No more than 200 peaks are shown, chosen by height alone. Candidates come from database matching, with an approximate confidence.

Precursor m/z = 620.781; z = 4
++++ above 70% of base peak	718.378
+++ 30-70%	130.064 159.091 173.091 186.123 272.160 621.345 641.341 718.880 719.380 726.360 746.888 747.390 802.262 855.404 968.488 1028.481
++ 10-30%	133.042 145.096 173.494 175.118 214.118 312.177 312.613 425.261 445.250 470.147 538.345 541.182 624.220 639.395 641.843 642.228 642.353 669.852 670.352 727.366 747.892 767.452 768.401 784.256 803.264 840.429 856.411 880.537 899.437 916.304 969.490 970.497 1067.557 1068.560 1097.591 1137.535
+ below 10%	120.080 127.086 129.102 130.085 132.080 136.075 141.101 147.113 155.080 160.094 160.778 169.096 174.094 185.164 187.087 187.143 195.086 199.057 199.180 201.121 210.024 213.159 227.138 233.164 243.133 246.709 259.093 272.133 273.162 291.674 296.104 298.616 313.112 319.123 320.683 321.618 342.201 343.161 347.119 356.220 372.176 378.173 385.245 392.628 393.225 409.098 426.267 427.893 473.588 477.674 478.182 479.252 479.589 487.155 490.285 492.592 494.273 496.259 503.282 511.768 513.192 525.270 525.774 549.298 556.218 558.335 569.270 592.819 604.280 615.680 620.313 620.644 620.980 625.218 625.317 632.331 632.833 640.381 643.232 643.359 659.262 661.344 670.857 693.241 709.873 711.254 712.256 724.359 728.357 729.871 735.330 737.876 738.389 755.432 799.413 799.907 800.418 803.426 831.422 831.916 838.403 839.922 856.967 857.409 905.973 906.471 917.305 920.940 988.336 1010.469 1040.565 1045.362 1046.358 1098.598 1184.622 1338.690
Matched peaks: int GP-CO 127.09; Imm-C(cam) 133.04; int AT-CO 145.10; int GP 155.08; Imm-W 159.09; Imm-W 13C 160.09; int AT 173.09; int AT 13C 174.09; y1 175.12; b2 195.09; y2 312.18; b6-H2O²⁺ 312.61; b6-H2O²⁺ 13C 313.11; int C(cam)W-CO 319.12; b6²⁺ 321.62; int C(cam)W 347.12; b7-H2O²⁺ 392.63; y3 425.26; y3 13C 426.27; y11³⁺ 427.89; b4 470.15; y13³⁺ 479.25; y13³⁺ 13C 479.59; y4 538.35; b5 541.18; y9²⁺ 549.30; int PGPSGC(cam) 556.22; y10²⁺ 592.82; b6-H2O 624.22; b6-H2O 13C 625.22; y11-H2O²⁺ 632.33; y11-NH3²⁺ 632.83; y5 639.40; y11²⁺ 641.34; y11²⁺ 13C 641.84; b6 642.23; b6 13C 643.23; y12-NH3²⁺ 661.34; y12²⁺ 669.85; y12²⁺ 13C 670.35; y12²⁺ 13C2 670.86; y13-NH3²⁺ 709.87; y13²⁺ 718.38; y13²⁺ 13C 718.88; y13²⁺ 13C2 719.38; y14-H2O²⁺ 737.88; y14²⁺ 746.89; y14²⁺ 13C 747.39; y14²⁺ 13C2 747.89; y6 767.45; b7-H2O 784.26; b7 802.26; b7 13C 803.26; y15-NH3²⁺ 831.42; y15²⁺ 839.92; y15²⁺ 13C 840.43; y7 880.54; b8 988.34; y8 1040.57; b9 1045.36; b9 13C 1046.36; y9 1097.59; y9 13C 1098.60; y10 1184.62; y12 1338.69
Candidates:
  HGC(cam)DATC(cam)WGPGPSGC(cam)LQTLLHR, confident, 99%
Mods: carbamidomethylation on C3, carbamidomethylation on C7 and carbamidomethylation on C15; Chemical formula: C103H158N34O32S3; Calculated monoisotopic mass: 2479.0944 Da; Share of listed intensity explained: 51%; Bond coverage: 19 of 21; Species: Mus musculus; Observed mass: 2479.095 Da

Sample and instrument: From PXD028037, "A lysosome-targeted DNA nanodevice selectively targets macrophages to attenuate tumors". Organism(s): Mus musculus. Digestion was done with trypsin. Note that the data were acquired on Orbitrap Fusion Lumos with HCD fragmentation.